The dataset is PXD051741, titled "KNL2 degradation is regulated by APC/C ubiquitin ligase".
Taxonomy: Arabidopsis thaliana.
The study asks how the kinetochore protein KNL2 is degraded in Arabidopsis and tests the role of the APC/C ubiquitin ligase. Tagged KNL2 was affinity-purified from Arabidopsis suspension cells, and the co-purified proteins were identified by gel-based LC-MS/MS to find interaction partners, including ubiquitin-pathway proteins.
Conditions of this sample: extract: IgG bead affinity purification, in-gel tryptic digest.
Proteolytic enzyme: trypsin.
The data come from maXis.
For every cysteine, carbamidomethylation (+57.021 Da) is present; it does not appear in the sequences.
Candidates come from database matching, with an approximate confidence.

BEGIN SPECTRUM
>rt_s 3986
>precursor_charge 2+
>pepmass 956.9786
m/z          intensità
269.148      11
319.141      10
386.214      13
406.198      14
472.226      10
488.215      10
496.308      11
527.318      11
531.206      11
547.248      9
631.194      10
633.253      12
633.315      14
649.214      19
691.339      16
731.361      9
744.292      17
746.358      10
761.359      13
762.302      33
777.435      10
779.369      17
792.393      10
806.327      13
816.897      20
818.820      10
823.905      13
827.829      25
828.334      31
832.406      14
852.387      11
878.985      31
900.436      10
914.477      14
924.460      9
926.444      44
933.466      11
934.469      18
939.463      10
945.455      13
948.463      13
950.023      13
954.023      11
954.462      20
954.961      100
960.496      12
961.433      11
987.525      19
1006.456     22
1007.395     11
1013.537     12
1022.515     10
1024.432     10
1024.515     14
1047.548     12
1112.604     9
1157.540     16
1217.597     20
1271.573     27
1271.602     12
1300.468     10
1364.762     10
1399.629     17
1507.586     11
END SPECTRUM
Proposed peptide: LLSSLQDMVFTEATAMR, fairly high, 90%
Modified residues: none
Precursor mass error: -0.4 ppm
Bond coverage: 5 of 16
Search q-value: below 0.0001
Residues whose order the peaks leave open: L2-L5, D7-V9, T11-R17
Fragment matches: 496.31 (b5-H2O); 761.36 (y7-H2O); 779.37 (y7); 900.44 (y16++); 926.44 (y8); 948.46 (precursor-NH3++); 987.53 (b9); 1271.57 (y11); 1399.63 (y12)